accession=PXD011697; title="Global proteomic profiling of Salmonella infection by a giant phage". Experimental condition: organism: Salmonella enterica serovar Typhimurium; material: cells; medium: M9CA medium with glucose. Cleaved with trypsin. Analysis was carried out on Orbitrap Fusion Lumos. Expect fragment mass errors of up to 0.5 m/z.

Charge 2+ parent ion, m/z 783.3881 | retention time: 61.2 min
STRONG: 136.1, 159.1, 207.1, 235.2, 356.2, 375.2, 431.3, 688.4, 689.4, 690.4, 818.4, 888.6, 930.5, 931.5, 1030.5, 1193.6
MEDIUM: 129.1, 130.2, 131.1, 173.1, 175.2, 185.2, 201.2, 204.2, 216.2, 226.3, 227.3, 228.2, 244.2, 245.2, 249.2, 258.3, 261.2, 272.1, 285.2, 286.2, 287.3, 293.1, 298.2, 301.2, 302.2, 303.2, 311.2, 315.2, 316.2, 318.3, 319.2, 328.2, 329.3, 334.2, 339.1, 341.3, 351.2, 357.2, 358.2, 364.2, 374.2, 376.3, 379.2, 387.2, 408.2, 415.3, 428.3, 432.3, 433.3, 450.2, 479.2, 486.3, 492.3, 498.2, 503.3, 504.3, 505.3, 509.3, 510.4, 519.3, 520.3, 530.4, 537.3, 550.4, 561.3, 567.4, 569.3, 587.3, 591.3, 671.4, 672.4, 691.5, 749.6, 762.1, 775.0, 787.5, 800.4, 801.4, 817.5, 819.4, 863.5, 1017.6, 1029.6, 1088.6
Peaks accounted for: {"129.1": "y1-H2O", "131.1": "a2", "136.1": "Imm-Y", "204.2": "y2", "244.2": "y3-NH3", "261.2": "y3", "285.2": "b4-H2O", "303.2": "b4", "356.2": "b5-H2O", "374.2": "b5", "375.2": "y4", "503.3": "y5", "509.3": "a6", "519.3": "b6-H2O", "537.3": "b6", "671.4": "y6-H2O", "672.4": "y6-NH3", "689.4": "y6", "817.5": "y7", "930.5": "y8", "1029.6": "y9"}
Peptide call: SASGAYVLQWQNGGK
Confidence in the match: 0.99
Mods: none
Elemental formula: C69H104N20O22
Calculated monoisotopic mass: 1564.7634 Da
Intensity explained: 27%
Cleavages seen: 10 of 14
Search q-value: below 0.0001
Residues whose order the peaks leave open: S1-G4, G14-K15